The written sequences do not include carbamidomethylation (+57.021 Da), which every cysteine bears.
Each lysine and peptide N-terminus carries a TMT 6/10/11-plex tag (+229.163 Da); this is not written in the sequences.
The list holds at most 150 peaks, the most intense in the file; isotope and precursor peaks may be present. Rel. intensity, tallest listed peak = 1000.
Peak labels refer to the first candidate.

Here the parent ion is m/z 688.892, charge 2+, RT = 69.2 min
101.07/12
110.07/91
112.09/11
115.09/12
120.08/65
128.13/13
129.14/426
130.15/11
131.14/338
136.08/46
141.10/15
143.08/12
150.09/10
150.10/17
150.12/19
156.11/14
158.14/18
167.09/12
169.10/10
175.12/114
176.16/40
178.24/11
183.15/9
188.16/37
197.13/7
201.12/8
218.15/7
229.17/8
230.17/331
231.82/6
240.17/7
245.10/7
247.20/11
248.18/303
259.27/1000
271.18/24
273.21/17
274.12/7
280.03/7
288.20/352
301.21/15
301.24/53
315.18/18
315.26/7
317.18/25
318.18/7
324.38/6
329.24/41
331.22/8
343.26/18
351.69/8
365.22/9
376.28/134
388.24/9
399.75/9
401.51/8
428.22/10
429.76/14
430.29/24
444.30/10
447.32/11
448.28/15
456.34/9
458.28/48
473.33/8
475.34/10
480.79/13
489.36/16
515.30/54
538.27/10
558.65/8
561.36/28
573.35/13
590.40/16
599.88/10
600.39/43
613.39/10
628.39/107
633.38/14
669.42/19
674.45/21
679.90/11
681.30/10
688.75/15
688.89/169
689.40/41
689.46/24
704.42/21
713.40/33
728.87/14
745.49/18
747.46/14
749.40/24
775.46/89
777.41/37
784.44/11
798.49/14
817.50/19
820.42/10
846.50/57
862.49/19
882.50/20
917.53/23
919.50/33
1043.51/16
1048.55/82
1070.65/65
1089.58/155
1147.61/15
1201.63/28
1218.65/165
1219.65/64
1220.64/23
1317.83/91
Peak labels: 175.12 (y1), 288.20 (y2), 749.40 (y7), 919.50 (y9), 1048.55 (y10), 329.24 (b1), 458.28 (b2), 515.30 (b3), 628.39 (b4), 775.46 (b5), 846.50 (b6), 917.53 (b7), 1089.58 (b9), 271.18 (y2-NH3), 301.24 (a1), 430.29 (a2), 600.39 (a4), 747.46 (a5), 688.89 (prec++), 318.18 (int. GIF), 112.09 (immonium R-NH3), 120.08 (immonium F), 230.17 (whole tag), 128.13 (reporter ion), 129.14 (reporter ion), 131.14 (reporter ion)
Candidates, best first: {"VEGIFAAGDIR": "confident"}
Elemental formula: C59[13C]4H102N15[15N]O18
Bonds covered: 9 of 10
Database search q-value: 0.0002
Organism: Bacillus subtilis
Residues the ladder does not order: G8-D9

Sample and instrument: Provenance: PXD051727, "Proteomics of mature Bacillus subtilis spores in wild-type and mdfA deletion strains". Sample from Bacillus subtilis PY79. Sample conditions: strain: PY79; material: mature spores; extract: high pH reversed-phase peptide fraction; fraction: 7. Proteolytic enzyme: trypsin. For these measurements the instrument was Orbitrap Fusion.